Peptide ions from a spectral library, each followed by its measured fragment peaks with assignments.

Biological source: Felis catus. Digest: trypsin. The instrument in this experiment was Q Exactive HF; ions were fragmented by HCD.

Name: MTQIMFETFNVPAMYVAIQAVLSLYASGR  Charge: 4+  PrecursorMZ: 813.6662
[230.114, 0.11] int. TQ|[232.141, 0.17] y2
[233.095, 0.07] b2|[242.150, 0.16] int. QI
[249.124, 0.10] int. TF|[262.119, 0.23] int. FN
[277.118, 0.09] int. FE|[279.117, 0.08] int. MF
[295.110, 0.08] int. MY|[300.138, 0.46] int. PAM
[302.146, 0.10] y3-NH3|[313.188, 0.15] int. AIQ
[319.172, 0.29] y3|[334.177, 0.10] int. YVA
[343.144, 0.22] b3-H2O|[343.196, 0.09] int. TQI
[360.155, 0.11]|[361.153, 0.37] b3
[363.167, 0.15] int. TFN|[373.187, 0.10] y4-NH3
[373.700, 0.10]|[384.225, 0.07] int. AIQA
[390.210, 0.43] y4|[435.205, 0.26]
[437.730, 0.07]|[446.246, 0.10] a4
[463.201, 0.44] int. PAMY|[465.216, 0.09] int. AMYV
[473.249, 0.15]|[474.242, 0.31] b4
[492.203, 0.10]|[525.330, 0.08]
[529.278, 0.07]|[534.278, 0.11]
[536.250, 0.07] y5-NH3|[553.274, 0.90] y5
[562.271, 0.30] int. PAMYV|[591.276, 0.08]
[605.286, 0.24] b5|[633.308, 0.55] int. PAMYVA
[666.360, 0.38] y6|[735.358, 0.07]
[746.391, 0.18]|[752.342, 0.12] b6
[753.390, 1.00] y7|[833.392, 0.06]
[866.475, 0.78] y8|[869.383, 0.08]
[874.453, 0.15]|[881.393, 0.09] b7
[945.488, 0.20]|[964.431, 0.12] b8-H2O
[965.556, 0.33] y9|[982.440, 0.11] b8
[1036.580, 0.47] y10|[1111.489, 0.06] b9-H2O
[1147.607, 0.07] y11-NH3|[1164.641, 0.41] y11
[1243.547, 0.07] b10|[1277.726, 0.20] y12
[1342.616, 0.09] b11|[1348.764, 0.38] y13
[1447.826, 0.15] y14|[1610.873, 0.07] y15
Confidence: 99%